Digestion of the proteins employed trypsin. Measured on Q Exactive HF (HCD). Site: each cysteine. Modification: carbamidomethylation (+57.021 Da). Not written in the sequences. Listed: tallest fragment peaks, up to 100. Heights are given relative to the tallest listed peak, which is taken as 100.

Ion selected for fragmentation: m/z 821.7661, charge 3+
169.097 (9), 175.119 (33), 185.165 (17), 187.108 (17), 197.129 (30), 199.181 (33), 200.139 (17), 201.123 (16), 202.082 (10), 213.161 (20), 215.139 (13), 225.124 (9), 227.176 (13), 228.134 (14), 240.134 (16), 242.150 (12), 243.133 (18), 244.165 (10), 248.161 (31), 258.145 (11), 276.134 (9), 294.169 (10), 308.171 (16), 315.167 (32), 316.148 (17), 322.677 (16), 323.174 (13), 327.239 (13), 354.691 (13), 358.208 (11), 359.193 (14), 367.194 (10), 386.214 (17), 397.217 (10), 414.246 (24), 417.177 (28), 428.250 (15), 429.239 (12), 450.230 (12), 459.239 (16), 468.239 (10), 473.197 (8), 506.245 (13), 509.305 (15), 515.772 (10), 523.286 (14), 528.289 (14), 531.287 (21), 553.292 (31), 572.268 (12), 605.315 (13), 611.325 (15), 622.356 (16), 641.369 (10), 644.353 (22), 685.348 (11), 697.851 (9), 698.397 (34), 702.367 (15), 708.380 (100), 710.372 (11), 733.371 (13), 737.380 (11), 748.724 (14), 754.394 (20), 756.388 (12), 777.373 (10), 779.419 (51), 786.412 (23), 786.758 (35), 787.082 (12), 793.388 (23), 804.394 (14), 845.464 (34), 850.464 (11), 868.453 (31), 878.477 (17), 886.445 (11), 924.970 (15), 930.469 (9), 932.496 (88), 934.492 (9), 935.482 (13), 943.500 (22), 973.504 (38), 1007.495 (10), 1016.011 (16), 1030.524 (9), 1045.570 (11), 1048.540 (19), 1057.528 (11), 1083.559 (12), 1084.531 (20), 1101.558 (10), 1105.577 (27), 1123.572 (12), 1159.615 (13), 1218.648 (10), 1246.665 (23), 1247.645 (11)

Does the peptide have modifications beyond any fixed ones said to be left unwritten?
The answer is no.

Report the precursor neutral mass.
The m/z less the proton mass (1.00728), all multiplied by 3, is 2462.276 Da.

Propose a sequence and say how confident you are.
SGAEQVLASLPSVTGSTVAPPQPNR, 99%

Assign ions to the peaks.
y1 (175.12); int(VTG-H2O) (240.13); int(VTG) (258.15); y6²⁺ (354.69); int(STVA) (359.19); y3 (386.21); b5 (473.20); y11-H2O²⁺ (553.29); b6 (572.27); y5 (611.33); b7 (685.35); y6 (708.38); y15²⁺ (754.39); b8 (756.39); y7 (779.42); y17-H2O²⁺ (845.46); y8 (878.48); y10-H2O (1048.54); y11-H2O (1105.58); y11 (1123.57)

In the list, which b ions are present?
b5, b6, b7 and b8.

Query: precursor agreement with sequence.
The calculated m/z comes out at 821.7661, for an error of 0.0 ppm.

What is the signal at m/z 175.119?
The peak at m/z 175.119 is assigned to y1, which represents the last residue (R), charge 1+.